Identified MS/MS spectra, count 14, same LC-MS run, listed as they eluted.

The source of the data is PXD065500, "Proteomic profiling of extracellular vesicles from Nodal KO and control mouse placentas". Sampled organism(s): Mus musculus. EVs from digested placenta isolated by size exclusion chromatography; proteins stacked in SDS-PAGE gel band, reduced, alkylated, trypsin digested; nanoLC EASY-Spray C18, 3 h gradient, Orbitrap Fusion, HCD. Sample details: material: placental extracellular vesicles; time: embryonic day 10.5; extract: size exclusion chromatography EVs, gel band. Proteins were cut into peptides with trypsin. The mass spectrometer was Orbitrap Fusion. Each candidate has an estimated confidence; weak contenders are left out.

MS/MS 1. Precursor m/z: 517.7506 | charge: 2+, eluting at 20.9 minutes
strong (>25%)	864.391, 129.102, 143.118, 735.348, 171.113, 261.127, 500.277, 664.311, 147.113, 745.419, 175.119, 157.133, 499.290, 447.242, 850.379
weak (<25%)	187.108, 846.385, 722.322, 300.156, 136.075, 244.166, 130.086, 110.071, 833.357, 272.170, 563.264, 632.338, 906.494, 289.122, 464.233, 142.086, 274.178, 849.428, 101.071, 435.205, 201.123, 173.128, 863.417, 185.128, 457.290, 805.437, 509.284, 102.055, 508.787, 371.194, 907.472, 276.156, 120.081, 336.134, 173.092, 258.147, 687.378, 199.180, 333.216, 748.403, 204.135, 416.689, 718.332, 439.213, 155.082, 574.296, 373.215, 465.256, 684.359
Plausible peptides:
- AVEATQVC[+58.0055]R | fairly confident
What each peak is:
- y7, 864.391
- a2, 143.118
- y6, 735.348
- b2, 171.113
- y5, 664.311
- y1, 175.119
- y7-H2O, 846.385
- b3, 300.156
- y4, 563.264
- Q immonium, 101.071
- y3, 435.205
- E immonium, 102.055
- b4, 371.194
- y2, 336.134

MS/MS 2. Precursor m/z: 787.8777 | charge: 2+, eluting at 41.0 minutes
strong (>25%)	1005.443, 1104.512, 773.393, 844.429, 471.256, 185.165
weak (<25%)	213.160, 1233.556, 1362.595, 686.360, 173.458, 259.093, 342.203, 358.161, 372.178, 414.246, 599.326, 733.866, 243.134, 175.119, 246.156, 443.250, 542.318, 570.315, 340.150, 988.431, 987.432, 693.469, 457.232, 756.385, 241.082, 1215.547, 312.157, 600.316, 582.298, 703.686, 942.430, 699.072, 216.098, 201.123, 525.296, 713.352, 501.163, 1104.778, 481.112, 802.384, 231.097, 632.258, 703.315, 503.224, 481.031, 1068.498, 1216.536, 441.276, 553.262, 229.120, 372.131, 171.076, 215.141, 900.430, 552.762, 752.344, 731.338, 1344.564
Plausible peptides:
- VLEEVC[+58.0055]ASSQGPAAR | fairly confident
What each peak is:
- y10, 1005.443
- y8, 773.393
- y9, 844.429
- a2, 185.165
- b2, 213.160
- y12, 1233.556
- y13, 1362.595
- y7, 686.360
- int EE, 259.093
- b3, 342.203
- int EEV, 358.161
- int LEE, 372.178
- y4, 414.246
- y6, 599.326
- int LE, 243.134
- y1, 175.119
- y2, 246.156
- a5, 542.318
- b5, 570.315
- int EEV-H2O, 340.150
- y10-H2O 13C, 988.431
- y10-H2O, 987.432
- int EE-H2O, 241.082
- y12-H2O, 1215.547
- y6-NH3, 582.298
- int SQ, 216.098
- int EV-CO, 201.123
- int EE-CO, 231.097
- y10 2+, 503.224
- y12-NH3, 1216.536
- y11 2+ 13C, 553.262
- int EV, 229.120
- int LE-CO, 215.141
- y11 2+, 552.762

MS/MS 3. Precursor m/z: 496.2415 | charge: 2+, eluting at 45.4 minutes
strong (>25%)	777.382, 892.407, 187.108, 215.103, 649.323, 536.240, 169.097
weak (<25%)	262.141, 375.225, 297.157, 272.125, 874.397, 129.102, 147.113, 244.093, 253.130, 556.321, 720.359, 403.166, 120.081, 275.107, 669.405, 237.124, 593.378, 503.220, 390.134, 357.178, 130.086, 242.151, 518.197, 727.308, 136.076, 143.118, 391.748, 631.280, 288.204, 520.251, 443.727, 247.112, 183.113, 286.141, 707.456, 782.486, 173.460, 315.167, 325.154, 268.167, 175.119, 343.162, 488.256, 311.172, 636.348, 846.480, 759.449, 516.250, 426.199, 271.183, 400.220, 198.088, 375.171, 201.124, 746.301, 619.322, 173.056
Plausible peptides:
- VDGALC[+58.0055]LDK | fairly confident
What each peak is:
- y7, 777.382
- y8, 892.407
- a2, 187.108
- b2, 215.103
- y5, 649.323
- y4, 536.240
- y2, 262.141
- y3, 375.225
- b3, 272.125
- y8-H2O, 874.397
- y1-H2O, 129.102
- y1, 147.113
- int DGA, 244.093
- y6, 720.359
- int GALC[+58.0055], 403.166
- int LC[+58.0055], 275.107
- int LC[+58.0055]LD, 503.220
- int C[+58.0055]LD, 390.134
- int DGAL, 357.178
- y1-NH3, 130.086
- int GAL, 242.151
- int LC[+58.0055]-CO, 247.112
- a4, 315.167
- b4, 343.162
- int DG, 173.056

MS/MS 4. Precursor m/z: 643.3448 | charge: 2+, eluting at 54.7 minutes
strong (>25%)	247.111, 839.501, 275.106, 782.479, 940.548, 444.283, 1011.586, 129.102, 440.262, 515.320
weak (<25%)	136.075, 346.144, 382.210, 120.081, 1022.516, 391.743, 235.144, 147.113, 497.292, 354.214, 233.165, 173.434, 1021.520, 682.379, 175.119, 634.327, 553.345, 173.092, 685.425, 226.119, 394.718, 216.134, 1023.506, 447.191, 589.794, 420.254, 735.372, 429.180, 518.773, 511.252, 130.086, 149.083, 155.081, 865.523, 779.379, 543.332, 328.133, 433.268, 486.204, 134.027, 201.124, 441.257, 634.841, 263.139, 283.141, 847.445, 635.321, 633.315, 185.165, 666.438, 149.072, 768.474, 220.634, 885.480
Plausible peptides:
- C[+58.0055]LATGPGIAPTVK | fairly confident
What each peak is:
- a2, 247.111
- y9, 839.501
- b2, 275.106
- y8, 782.479
- y10, 940.548
- y4, 444.283
- y11, 1011.586
- y1-H2O, 129.102
- y5, 515.320
- b3, 346.144
- y8 2+, 391.743
- y1, 147.113
- int AT, 173.092
- y7, 685.425
- b4, 447.191
- y9 2+, 420.254
- b4-H2O, 429.180
- y1-NH3, 130.086
- int GP, 155.081
- b3-H2O, 328.133
- b5-H2O, 486.204
- a1, 134.027
- int TV, 201.124
Likely co-fragmented peptide: YVSSLTEEISR, 2+, precursor 642.33. Ions: y1 175.119, b2 263.139, y5 633.315, y7 847.445, y9 1021.520, b9 1022.516

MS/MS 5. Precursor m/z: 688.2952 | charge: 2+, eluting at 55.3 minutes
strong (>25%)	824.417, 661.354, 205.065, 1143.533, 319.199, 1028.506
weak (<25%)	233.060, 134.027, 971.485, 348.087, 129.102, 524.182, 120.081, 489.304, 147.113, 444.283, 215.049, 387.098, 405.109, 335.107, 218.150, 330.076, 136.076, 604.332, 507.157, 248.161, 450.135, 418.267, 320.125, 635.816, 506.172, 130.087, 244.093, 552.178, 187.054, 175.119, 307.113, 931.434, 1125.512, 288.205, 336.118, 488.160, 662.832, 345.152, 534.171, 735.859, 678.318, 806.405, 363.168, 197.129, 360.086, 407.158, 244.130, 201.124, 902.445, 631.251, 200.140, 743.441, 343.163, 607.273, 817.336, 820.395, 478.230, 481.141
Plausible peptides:
- C[+58.0055]ADGFYGDAVTAK | fairly confident
What each peak is:
- y8, 824.417
- y7, 661.354
- a2, 205.065
- y11, 1143.533
- y3, 319.199
- y10, 1028.506
- b2, 233.060
- a1, 134.027
- y9, 971.485
- b3, 348.087
- y1-H2O, 129.102
- a5, 524.182
- F immonium, 120.081
- y5, 489.304
- y1, 147.113
- b2-H2O, 215.049
- b4-H2O, 387.098
- b4, 405.109
- y2, 218.150
- b3-H2O, 330.076
- Y immonium, 136.076
- y6, 604.332
- y4, 418.267
- int DGF, 320.125
- y1-NH3, 130.087
- int ADG, 244.093
- b5, 552.178
- int YGD, 336.118
- b5-H2O, 534.171
- y8-H2O, 806.405
- int YGDA, 407.158
- y2-NH3, 201.124
- y2-H2O, 200.140
- int GDAV, 343.163

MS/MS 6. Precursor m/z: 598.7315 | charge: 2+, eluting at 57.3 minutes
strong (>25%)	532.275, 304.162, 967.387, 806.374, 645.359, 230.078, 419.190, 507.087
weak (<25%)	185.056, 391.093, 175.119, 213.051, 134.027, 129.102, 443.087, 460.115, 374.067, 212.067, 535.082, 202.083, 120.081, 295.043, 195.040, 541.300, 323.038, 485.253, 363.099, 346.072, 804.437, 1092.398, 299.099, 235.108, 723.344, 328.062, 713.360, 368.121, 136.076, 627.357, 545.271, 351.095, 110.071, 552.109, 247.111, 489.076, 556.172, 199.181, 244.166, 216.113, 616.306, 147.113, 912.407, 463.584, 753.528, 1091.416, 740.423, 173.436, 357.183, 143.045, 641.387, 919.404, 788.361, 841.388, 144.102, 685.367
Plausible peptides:
- DNC[+58.0055]C[+58.0055]ILDER | fairly confident
What each peak is:
- y4, 532.275
- y2, 304.162
- y7, 967.387
- y6, 806.374
- y5, 645.359
- b2, 230.078
- y3, 419.190
- b3, 391.093
- y1, 175.119
- b2-NH3, 213.051
- b3-NH3, 374.067
- b2-H2O, 212.067
- b4-NH3, 535.082
- a2, 202.083
- int C[+58.0055]C[+58.0055]-CO, 295.043
- int C[+58.0055]C[+58.0055], 323.038
- a3, 363.099
- b4, 552.109
- y6-H2O, 788.361

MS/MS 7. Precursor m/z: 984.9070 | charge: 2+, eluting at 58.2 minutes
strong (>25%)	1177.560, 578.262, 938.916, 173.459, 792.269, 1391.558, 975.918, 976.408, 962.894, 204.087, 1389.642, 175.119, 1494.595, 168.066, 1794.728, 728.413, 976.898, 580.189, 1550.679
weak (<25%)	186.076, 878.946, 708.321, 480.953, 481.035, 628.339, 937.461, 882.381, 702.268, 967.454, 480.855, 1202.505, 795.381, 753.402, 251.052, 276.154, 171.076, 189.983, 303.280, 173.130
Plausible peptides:
- TC[+58.0055]RC[+58.0055]PDNTLGVDC[+58.0055]IER | fairly confident
What each peak is:
- y10, 1177.560
- y4, 578.262
- b6, 792.269
- b12, 1391.558
- precursor-H2O 2+, 975.918
- precursor-NH3 2+, 976.408
- y12, 1389.642
- y1, 175.119
- b15, 1794.728
- precursor-NH3 2+ 13C, 976.898
- b4, 580.189
- y13, 1550.679

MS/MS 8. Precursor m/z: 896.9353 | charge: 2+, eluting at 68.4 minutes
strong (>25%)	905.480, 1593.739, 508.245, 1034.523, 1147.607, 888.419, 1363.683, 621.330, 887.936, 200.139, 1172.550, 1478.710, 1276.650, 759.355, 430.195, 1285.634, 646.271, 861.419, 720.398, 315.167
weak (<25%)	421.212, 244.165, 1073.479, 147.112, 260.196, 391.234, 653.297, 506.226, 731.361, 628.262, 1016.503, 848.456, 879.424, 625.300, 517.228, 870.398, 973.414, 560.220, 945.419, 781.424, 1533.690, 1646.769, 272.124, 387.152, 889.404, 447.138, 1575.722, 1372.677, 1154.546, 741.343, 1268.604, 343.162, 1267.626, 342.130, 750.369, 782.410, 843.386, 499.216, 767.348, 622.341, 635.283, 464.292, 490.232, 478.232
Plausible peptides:
- AKDDSELEGQVISC[+58.0055]LK | fairly confident
What each peak is:
- y8, 905.480
- y14, 1593.739
- y4, 508.245
- y9, 1034.523
- y10, 1147.607
- y12, 1363.683
- y5, 621.330
- precursor-H2O 2+, 887.936
- b2, 200.139
- b11, 1172.550
- y13, 1478.710
- y11, 1276.650
- b7, 759.355
- b4, 430.195
- b12, 1285.634
- b6, 646.271
- y15 2+, 861.419
- y6, 720.398
- b3, 315.167
- y3, 421.212
- b10, 1073.479
- y1, 147.112
- y2, 260.196
- a7, 731.361
- b6-H2O, 628.262
- y9-H2O, 1016.503
- y7, 848.456
- b5, 517.228
- b9, 945.419
- b14, 1533.690
- b15, 1646.769
- int DDSE, 447.138
- y14-H2O, 1575.722
- b13, 1372.677
- b11-H2O, 1154.546
- b7-H2O, 741.343
- b12-NH3, 1268.604
- b12-H2O, 1267.626
- b5-H2O, 499.216
- b14 2+, 767.348
- y5 13C, 622.341
- y4-H2O, 490.232

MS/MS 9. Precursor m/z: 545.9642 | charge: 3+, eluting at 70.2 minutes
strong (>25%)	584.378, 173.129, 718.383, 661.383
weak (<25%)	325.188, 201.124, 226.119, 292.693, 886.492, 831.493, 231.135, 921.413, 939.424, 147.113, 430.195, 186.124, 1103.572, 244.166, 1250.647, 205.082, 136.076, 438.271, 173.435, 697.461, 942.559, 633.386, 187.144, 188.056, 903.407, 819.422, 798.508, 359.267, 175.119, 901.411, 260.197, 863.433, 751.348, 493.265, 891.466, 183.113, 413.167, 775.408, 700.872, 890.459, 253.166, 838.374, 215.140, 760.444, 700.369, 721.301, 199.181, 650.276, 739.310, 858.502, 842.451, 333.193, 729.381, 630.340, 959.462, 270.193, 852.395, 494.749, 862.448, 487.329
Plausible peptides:
- SIGKFC[+58.0055]GSTLPQVIK | fairly confident
What each peak is:
- y5, 584.378
- a2, 173.129
- y13 2+, 718.383
- int PQV, 325.188
- b2, 201.124
- int PQ, 226.119
- y5 2+, 292.693
- b9-H2O, 921.413
- b9, 939.424
- y1, 147.113
- int GK, 186.124
- y10, 1103.572
- y4 2+, 244.166
- y11, 1250.647
- int LPQV, 438.271
- y6, 697.461
- y9, 942.559
- int TL-CO, 187.144
- y7, 798.508
- y3, 359.267
- y2, 260.197
- b7, 751.348
- b2-H2O, 183.113
- b8, 838.374
- int TL, 215.140
- int GKF, 333.193
- y4, 487.329

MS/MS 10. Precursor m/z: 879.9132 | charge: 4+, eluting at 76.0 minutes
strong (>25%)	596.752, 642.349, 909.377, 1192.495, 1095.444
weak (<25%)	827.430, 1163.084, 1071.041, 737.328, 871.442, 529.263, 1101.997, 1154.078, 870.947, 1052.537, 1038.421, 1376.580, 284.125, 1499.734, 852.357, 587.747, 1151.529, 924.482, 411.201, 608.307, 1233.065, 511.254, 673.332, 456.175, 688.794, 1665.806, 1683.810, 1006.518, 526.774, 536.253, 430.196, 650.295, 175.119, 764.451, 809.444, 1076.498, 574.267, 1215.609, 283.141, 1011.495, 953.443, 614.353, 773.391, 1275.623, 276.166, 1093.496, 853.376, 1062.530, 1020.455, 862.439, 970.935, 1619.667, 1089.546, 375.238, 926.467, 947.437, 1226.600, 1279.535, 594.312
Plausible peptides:
- ADDKVLPGQQYVYVLHANEPSPGEGDSNC[+58.0055]VTR | fairly confident
What each peak is:
- y11 2+, 596.752
- b6, 642.349
- y8, 909.377
- y11, 1192.495
- y10, 1095.444
- b21 2+, 1163.084
- b19 2+, 1071.041
- y6, 737.328
- b5, 529.263
- y20 2+, 1101.997
- b21-H2O 2+, 1154.078
- b10, 1052.537
- y9, 1038.421
- y13, 1376.580
- int PGE, 284.125
- y7, 852.357
- y11-H2O 2+, 587.747
- y21 2+, 1151.529
- b9, 924.482
- int PGQQ, 411.201
- b11 2+, 608.307
- y22 2+, 1233.065
- b5-H2O, 511.254
- int PGQQYV, 673.332
- int PGEGD, 456.175
- y13 2+, 688.794
- y30 2+, 1665.806
- b18 2+, 1006.518
- b10 2+, 526.774
- y4, 536.253
- b4, 430.196
- y5, 650.295
- y1, 175.119
- int PGQQY, 574.267
- b11, 1215.609
- int PGQ, 283.141
- a6, 614.353
- y2, 276.166
- b19-NH3 2+, 1062.530
- y19 2+, 1020.455
- y18 2+, 970.935
- y15, 1619.667
- y3, 375.238
- y12, 1279.535

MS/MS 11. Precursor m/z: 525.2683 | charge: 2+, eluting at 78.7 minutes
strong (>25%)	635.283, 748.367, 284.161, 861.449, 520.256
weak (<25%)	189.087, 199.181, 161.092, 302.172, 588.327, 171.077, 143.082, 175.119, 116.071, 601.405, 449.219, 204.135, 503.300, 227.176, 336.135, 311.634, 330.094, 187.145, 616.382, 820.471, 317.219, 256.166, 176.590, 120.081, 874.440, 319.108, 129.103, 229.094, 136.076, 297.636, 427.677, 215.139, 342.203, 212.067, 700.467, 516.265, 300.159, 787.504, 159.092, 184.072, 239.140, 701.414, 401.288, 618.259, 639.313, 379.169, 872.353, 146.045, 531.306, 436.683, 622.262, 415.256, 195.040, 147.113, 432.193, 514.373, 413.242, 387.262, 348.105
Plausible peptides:
- STLIDALC[+58.0055]R | fairly confident
What each peak is:
- y5, 635.283
- y6, 748.367
- b3-H2O, 284.161
- y7, 861.449
- y4, 520.256
- b2, 189.087
- int LI-CO, 199.181
- a2, 161.092
- b3, 302.172
- b2-H2O, 171.077
- y1, 175.119
- y3, 449.219
- int LI, 227.176
- y2, 336.135
- int TL-CO, 187.145
- y2-NH3, 319.108
- int TL, 215.139
- int LID, 342.203
- precursor-H2O 2+, 516.265
- int IDA, 300.159
- y5-NH3, 618.259
- b4, 415.256
- y3-NH3, 432.193
- int LIDA, 413.242
- a4, 387.262

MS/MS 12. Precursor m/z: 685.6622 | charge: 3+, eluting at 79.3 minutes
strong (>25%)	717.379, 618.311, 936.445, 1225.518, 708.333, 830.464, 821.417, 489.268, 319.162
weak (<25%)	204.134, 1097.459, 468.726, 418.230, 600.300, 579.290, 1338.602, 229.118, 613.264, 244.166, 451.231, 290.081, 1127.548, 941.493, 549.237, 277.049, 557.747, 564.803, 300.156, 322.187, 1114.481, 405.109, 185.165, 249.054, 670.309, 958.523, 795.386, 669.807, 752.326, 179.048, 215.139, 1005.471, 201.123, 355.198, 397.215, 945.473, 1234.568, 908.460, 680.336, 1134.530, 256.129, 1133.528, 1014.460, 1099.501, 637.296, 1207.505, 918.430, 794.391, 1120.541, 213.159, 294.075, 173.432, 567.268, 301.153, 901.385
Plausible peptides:
- ALHEQEIDC[+58.0055]QLVEAVDGK | fairly confident
What each peak is:
- y7, 717.379
- y6, 618.311
- b8, 936.445
- b10, 1225.518
- b6, 708.333
- y8, 830.464
- b7, 821.417
- y5, 489.268
- y3, 319.162
- y2, 204.134
- b9, 1097.459
- b8 2+, 468.726
- y4, 418.230
- y6-H2O, 600.300
- b5, 579.290
- b11, 1338.602
- int ID, 229.118
- b10 2+, 613.264
- b4, 451.231
- int C[+58.0055]Q, 290.081
- y9-NH3, 941.493
- b9 2+, 549.237
- int DC[+58.0055], 277.049
- int VEA, 300.156
- b3, 322.187
- int DC[+58.0055]Q, 405.109
- int LV-CO, 185.165
- int DC[+58.0055]-CO, 249.054
- b11 2+ 13C, 670.309
- y9, 958.523
- b11 2+, 669.807
- int ID-CO, 201.123
- y11, 1234.568
- a8, 908.460
- a6, 680.336
- b10-H2O, 1207.505
- b8-H2O, 918.430
- int LV, 213.159
- y3-H2O, 301.153

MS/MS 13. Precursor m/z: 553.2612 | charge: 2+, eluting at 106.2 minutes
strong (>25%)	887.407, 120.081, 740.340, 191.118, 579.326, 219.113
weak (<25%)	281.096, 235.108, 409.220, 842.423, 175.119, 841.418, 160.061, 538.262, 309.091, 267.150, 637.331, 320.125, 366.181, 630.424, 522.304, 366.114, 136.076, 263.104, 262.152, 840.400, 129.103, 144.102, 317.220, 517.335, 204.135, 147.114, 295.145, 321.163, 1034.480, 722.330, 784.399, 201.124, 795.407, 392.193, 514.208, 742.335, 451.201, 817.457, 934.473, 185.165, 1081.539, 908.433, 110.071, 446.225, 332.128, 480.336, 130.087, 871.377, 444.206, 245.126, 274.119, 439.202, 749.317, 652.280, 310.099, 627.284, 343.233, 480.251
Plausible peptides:
- AFFC[+58.0055]GIFSR | fairly confident
What each peak is:
- y7, 887.407
- F immonium, 120.081
- y6, 740.340
- a2, 191.118
- y5, 579.326
- b2, 219.113
- int FC[+58.0055]-CO, 281.096
- int FS, 235.108
- y3, 409.220
- y1, 175.119
- int FC[+58.0055], 309.091
- int FF-CO, 267.150
- b3, 366.181
- y4, 522.304
- int FC[+58.0055]G, 366.114
- y2, 262.152
- int FF, 295.145
- y8, 1034.480
- y6-H2O, 722.330
- y3-NH3, 392.193
- int C[+58.0055]GI, 332.128
- y7 2+, 444.206
- y2-NH3, 245.126
- int FC[+58.0055] 13C, 310.099

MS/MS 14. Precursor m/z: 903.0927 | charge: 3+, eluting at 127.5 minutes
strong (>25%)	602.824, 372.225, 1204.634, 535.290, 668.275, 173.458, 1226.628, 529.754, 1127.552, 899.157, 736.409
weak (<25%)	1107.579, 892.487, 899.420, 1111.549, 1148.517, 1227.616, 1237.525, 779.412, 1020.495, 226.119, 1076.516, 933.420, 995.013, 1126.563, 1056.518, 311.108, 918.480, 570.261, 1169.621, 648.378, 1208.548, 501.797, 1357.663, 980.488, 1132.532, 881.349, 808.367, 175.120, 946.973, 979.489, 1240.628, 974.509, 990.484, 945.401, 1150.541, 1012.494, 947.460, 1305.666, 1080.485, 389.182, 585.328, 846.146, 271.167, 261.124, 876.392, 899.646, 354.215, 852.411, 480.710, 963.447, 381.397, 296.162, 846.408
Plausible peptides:
- M[+15.9949]YASQAPPTLC[+58.0055]LMGNYLMIYPQK | fairly confident
What each peak is:
- y3, 372.225
- y4, 535.290
- b6, 668.275
- y10, 1226.628
- y7, 892.487
- b9-CH4SO, 899.420
- y19-NH3 2+, 1111.549
- y10 13C, 1227.616
- b11, 1237.525
- y6, 779.412
- y17 2+, 1020.495
- b10, 1076.516
- b2, 311.108
- int PPTLC[+58.0055], 570.261
- y9, 1169.621
- y5, 648.378
- y11, 1357.663
- b9-H2O, 945.401
- int YPQ, 389.182
- y3-H2O, 354.215
- b9, 963.447
- int PPT, 296.162